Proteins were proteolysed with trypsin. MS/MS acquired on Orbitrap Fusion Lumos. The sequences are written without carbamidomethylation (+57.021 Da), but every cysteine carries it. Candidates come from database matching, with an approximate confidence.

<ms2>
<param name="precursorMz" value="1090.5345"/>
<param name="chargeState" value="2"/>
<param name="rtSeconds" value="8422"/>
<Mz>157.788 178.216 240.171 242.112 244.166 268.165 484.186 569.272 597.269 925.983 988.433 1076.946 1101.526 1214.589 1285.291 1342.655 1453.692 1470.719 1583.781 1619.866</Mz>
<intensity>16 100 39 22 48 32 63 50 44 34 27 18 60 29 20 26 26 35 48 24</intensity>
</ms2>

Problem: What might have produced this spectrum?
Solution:
1. (-17.03)-QMSPGIIQQLLSCSCHLPK: 0.99

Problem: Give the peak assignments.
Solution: b5 484.186; y9 1101.526; a6 569.272; y2 244.166; b6 597.269; y12 1470.719; y16++ 925.983; internal PGI 268.165; y8 988.433; y11 1342.655; y12-NH3 1453.692; internal SPG 242.112

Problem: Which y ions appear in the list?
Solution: y2, y8, y9, y11, y12 and y16.